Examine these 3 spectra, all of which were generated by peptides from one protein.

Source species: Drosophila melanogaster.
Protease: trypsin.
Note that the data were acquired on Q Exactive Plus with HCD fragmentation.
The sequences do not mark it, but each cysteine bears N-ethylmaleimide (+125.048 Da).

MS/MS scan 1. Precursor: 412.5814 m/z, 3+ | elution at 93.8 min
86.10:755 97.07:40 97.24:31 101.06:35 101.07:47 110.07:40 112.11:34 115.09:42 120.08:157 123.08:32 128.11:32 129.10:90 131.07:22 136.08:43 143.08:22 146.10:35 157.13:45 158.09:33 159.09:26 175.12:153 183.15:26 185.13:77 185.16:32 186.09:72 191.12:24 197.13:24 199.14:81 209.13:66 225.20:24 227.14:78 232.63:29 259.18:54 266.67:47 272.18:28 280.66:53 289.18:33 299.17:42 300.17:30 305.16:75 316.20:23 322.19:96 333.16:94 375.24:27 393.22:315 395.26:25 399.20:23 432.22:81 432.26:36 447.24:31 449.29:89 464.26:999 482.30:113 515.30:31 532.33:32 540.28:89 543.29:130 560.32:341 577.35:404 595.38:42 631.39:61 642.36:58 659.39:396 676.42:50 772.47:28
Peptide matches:
#1 KVFGQVLAAFR	near certain, 99%
Peaks accounted for: imm L/I at 86.10; imm Q at 101.07; AA-28 internal at 115.09; imm F at 120.08; AA internal at 143.08; LA-28 internal at 157.13; y1-17 at 158.09; y1 at 175.12; LA internal at 185.13; GQ internal at 186.09; y4(2+) at 232.63; b5(2+) at 280.66; y5(2+) at 289.18; y2-17 at 305.16; y2 at 322.19; FGQ internal at 333.16; b3 at 375.24; y3 at 393.22; VFGQ internal at 432.22; b4 at 432.26; y4-17 at 447.24; y4 at 464.26; a5 at 532.33; b5-17 at 543.29; b5 at 560.32; y5 at 577.35; a6 at 631.39; b6-17 at 642.36; b6 at 659.39; y6 at 676.42; b7 at 772.47

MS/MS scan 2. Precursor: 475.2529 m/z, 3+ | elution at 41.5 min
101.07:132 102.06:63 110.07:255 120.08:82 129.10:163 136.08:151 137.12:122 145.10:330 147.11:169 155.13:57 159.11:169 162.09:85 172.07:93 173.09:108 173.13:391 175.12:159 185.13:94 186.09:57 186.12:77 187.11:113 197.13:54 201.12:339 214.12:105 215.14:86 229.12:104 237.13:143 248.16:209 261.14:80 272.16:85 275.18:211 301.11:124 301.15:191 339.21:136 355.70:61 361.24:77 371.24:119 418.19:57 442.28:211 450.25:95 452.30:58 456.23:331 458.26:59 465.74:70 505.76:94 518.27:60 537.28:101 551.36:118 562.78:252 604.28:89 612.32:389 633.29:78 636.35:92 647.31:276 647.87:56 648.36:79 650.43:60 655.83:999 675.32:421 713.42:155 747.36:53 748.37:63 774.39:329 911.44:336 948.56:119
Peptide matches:
#1 ISVNVHVANNSNR	near certain, 99%
Peaks accounted for: imm H at 110.07; SV-28 internal at 159.11; a2 at 173.13; y1 at 175.12; AN internal at 186.09; VN-28 internal at 186.12; SV internal at 187.11; b2 at 201.12; VN internal at 214.12; VH internal at 237.13; SVN internal at 301.15; VNVH internal at 450.25; y8(2+) at 456.23; y9(2+) at 505.76; y10(2+) at 562.78; y5 at 604.28; y11(2+) at 612.32; y12-17(2+) at 647.31; y12(2+) at 655.83; y6 at 675.32; y7 at 774.39; y8 at 911.44

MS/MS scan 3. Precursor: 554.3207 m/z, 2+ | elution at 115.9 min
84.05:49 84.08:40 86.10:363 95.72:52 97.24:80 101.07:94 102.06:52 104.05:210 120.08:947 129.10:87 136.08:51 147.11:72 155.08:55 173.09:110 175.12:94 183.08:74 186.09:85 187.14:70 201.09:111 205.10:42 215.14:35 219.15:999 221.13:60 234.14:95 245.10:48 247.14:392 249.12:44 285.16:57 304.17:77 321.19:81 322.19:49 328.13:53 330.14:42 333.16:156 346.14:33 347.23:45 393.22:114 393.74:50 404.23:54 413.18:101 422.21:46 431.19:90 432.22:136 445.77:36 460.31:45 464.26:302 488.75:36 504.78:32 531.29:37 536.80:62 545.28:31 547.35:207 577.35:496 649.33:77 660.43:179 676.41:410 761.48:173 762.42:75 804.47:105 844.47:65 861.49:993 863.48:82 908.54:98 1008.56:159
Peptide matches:
#1 VFGQVLAAFR	near certain, 99%
Peaks accounted for: imm Q-17 at 84.05; imm L/I at 86.10; imm Q at 101.07; imm F at 120.08; y1 at 175.12; GQ internal at 186.09; FG internal at 205.10; a2 at 219.15; b2 at 247.14; GQV internal at 285.16; b3 at 304.17; y2 at 322.19; FGQ internal at 333.16; y3 at 393.22; a4 at 404.23; b4 at 432.22; y4 at 464.26; y9(2+) at 504.78; b5 at 531.29; y5 at 577.35; y6 at 676.41; y7 at 804.47; y8-17 at 844.47; y8 at 861.49; y9 at 1008.56
Probable co-eluting peptide: EAFTLSLLSK (2+, m/z 554.82): y1 at 147.11; b2 at 201.09; y2 at 234.14; y3 at 347.23; y4 at 460.31; y5 at 547.35; y6 at 660.43; y7 at 761.48; y8 at 908.54

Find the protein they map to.
Kurtz arrestin (krz, Q9V393).

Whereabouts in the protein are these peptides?
KVFGQVLAAFR (93-103), VFGQVLAAFR (94-103), ISVNVHVANNSNR (254-266).

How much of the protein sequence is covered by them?
24 out of 470 residues (5%).